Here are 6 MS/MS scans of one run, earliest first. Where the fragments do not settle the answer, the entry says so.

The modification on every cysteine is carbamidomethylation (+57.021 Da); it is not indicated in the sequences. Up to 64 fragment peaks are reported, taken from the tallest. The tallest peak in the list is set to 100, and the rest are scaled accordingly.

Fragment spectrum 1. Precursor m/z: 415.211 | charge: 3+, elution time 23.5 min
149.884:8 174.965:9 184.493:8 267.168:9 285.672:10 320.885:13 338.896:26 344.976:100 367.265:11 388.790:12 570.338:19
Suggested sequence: STFSNHPQVAR - about even, 60%
Matched peaks:
285.67  y5 2+
570.34  y5

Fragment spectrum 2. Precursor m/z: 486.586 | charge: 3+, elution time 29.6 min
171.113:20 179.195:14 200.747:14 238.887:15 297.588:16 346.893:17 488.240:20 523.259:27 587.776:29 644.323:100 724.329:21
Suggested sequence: GILEAHLSSCDKK - highly likely, 90%
Share of listed intensity explained: 67%
Backbone bonds with an ion: 4 of 12
Matched peaks:
171.11  b2
523.26  y9 2+
587.78  y10 2+
644.32  y11 2+
724.33  y6

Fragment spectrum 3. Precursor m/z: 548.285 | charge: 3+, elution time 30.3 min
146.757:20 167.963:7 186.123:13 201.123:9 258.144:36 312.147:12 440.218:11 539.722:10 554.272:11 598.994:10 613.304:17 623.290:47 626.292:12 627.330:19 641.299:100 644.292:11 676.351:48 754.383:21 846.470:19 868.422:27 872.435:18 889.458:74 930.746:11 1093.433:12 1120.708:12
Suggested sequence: RPADNSINVETEAVK - highly likely, 90%
Share of listed intensity explained: 67%
Backbone bonds with an ion: 6 of 14
Matched peaks:
201.12  internal SI
312.15  b6-H2O 2+
440.22  b4
554.27  b5
613.30  a6
623.29  b6-H2O
641.30  b6
676.35  y6
754.38  b7
868.42  b8
872.44  y8-NH3
889.46  y8

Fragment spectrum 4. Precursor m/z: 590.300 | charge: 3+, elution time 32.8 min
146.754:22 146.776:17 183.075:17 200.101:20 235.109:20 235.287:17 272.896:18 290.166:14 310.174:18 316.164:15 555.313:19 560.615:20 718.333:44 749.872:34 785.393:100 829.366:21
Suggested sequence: unidentified

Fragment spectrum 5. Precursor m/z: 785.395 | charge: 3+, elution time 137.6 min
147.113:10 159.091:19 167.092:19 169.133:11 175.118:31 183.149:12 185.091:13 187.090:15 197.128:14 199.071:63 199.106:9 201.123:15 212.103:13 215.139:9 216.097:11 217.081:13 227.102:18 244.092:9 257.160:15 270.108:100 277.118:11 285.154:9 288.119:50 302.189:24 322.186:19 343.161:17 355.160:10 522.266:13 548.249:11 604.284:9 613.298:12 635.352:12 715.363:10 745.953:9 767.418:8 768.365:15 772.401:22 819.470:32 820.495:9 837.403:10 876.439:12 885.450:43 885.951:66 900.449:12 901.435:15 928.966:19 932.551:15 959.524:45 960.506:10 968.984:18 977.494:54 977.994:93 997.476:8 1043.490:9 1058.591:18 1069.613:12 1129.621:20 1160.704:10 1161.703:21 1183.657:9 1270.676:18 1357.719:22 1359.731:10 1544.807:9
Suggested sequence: DTALPSPEWSSNHIALLAEFR - almost certain, 99%
Share of listed intensity explained: 63%
Backbone bonds with an ion: 16 of 20
Matched peaks:
159.09  immonium W
175.12  y1
185.09  internal PS
199.07  b2-H2O
199.11  internal PE-CO
217.08  b2
227.10  internal PE
270.11  b3-H2O
277.12  internal EF
288.12  b3
322.19  y2
522.27  y4
635.35  y5
768.37  b14 2+
772.40  y13 2+
819.47  y7
876.44  y15-H2O 2+
885.45  y15 2+
885.95  y15 2+ M+1
928.97  y16 2+
932.55  y8
968.98  y17-NH3 2+
977.49  y17 2+
977.99  y17 2+ M+1
1069.61  y9
1183.66  y10
1270.68  y11
1357.72  y12

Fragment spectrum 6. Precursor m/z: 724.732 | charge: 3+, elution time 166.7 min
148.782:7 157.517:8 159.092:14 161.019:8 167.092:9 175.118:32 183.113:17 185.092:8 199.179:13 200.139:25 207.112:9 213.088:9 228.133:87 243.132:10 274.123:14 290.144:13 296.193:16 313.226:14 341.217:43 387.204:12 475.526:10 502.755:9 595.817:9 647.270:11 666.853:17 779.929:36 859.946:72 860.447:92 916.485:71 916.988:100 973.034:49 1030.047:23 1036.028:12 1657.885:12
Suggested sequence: INILCLIEIIFSRPAEDR - highly likely, 90%
Share of listed intensity explained: 80%
Backbone bonds with an ion: 8 of 17
Matched peaks:
175.12  y1
200.14  a2
228.13  b2
243.13  internal IE
274.12  internal LC
290.14  y2
313.23  a3
341.22  b3
387.20  internal ILC
666.85  y11 2+
779.93  y13 2+
859.95  y14 2+
860.45  y14 2+ M+1
916.49  y15 2+
916.99  y15 2+ M+1
973.03  y16 2+
1030.05  y17 2+

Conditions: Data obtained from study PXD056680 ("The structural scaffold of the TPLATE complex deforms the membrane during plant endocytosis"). This sample is of Arabidopsis thaliana origin. Purified TPLATE complex crosslinked with DSSO in solution, reduced, alkylated, Trypsin/LysC digested; nanoLC on 50 cm μPAC C18 column, Orbitrap Fusion Lumos data-dependent acquisition with stepped HCD. Peptides were produced with trypsin as the protease.